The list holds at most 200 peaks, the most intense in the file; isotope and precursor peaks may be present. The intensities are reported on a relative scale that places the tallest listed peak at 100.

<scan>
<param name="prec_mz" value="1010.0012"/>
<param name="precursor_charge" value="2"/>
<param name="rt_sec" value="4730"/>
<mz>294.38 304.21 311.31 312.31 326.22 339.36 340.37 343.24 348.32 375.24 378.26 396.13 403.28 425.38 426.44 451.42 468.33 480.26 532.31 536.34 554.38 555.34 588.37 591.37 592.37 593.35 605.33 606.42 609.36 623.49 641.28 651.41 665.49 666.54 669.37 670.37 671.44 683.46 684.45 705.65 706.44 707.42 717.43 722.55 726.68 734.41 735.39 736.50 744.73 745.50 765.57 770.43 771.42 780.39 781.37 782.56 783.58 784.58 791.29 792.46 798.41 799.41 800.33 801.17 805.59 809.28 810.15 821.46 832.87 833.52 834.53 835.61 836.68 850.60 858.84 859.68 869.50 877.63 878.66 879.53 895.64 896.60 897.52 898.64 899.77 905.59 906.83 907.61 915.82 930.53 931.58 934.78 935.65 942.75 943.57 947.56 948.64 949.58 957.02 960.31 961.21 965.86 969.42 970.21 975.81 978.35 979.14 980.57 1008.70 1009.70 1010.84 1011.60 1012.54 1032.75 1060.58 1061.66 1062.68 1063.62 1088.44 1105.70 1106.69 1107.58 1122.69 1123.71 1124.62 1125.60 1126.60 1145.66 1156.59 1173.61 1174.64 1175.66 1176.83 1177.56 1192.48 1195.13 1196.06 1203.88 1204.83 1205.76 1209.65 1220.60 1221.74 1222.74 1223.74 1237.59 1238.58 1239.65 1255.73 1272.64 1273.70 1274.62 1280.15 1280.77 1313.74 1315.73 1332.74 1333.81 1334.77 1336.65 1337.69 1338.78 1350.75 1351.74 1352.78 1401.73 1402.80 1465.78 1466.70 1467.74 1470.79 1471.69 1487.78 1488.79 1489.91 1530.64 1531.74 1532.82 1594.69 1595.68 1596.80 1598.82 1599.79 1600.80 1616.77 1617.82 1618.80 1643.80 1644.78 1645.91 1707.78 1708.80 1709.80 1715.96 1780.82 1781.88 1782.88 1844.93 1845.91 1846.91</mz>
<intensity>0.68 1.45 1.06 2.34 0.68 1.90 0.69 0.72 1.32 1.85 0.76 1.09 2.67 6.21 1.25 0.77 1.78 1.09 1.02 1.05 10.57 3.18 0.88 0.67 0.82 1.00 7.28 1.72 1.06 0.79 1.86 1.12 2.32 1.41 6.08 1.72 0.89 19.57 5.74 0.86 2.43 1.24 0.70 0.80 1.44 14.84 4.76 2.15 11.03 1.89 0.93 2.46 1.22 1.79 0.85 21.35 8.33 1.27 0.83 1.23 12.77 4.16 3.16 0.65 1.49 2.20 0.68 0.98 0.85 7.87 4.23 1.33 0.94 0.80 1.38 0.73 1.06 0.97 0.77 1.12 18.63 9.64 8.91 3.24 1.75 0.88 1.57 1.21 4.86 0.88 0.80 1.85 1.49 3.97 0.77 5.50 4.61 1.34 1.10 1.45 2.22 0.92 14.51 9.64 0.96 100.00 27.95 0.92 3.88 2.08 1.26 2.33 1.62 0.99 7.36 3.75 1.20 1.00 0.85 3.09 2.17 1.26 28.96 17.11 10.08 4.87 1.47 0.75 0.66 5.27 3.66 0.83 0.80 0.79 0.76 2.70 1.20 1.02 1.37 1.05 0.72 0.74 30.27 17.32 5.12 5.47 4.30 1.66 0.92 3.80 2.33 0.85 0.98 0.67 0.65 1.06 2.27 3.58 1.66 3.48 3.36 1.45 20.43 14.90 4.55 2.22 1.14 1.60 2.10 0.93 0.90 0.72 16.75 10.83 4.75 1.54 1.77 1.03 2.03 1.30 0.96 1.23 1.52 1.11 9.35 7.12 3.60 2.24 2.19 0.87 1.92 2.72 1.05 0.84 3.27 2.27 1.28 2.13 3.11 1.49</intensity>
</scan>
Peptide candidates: {"(+42.01)-M(+15.99)NVEHEVNLLVEEIHR": 0.99}
Chemical formula: C86H139N25O29S
Monoisotopic mass: 2017.9891 Da
Share of listed intensity explained: 46%
Bond coverage: 12 of 15
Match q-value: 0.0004
From protein: Costars family protein ABRACL (Abracl, A6JP92)
Protein positions: 10-25
Stretches of unproven order: M1-V3, N8-L9
Fragment ions: 312.31 [y2]; 425.38 [y3]; 554.38 [y4]; 683.46 [y5]; 782.56 [y6]; 895.64 [y7]; 1122.69 [y9]; 1221.74 [y10]; 1350.75 [y11]; 1487.78 [y12]; 744.73 [y12++]; 1616.77 [y13]; 403.28 [b3]; 669.37 [b5]; 798.41 [b6]; 1124.62 [b9]; 1237.59 [b10]; 1336.65 [b11]; 1594.69 [b13]; 1844.93 [b15]; 665.49 [y5-H2O]; 1105.70 [y9-NH3]; 1332.74 [y11-H2O]; 1333.81 [y11-NH3]; 770.43 [a6]; 426.44 [y3 13C]; 555.34 [y4 13C]; 670.37 [b5 13C]; 684.45 [y5 13C]; 783.58 [y6 13C]; 799.41 [b6 13C]; 896.60 [y7 13C]; 1123.71 [y9 13C]; 1125.60 [b9 13C]; 1222.74 [y10 13C]; 1238.58 [b10 13C]; 1334.77 [y11-NH3 13C]; 1337.69 [b11 13C]; 1351.74 [y11 13C]; 1488.79 [y12 13C]; 1595.68 [b13 13C]; 1617.82 [y13 13C]

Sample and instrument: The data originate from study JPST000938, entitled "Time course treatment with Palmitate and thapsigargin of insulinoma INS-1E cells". Sample from Rattus rattus. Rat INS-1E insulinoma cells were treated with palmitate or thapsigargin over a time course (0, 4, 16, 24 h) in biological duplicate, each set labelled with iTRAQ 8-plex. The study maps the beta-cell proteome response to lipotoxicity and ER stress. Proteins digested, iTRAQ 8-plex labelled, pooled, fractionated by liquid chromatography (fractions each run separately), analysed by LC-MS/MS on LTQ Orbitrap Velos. The sample: material: INS-1E insulinoma cells; strain: INS-1E. Proteins were cut into peptides with trypsin. Spectra were recorded on LTQ Orbitrap Velos using CID fragmentation. Fragment m/z values are accurate only to about 0.5.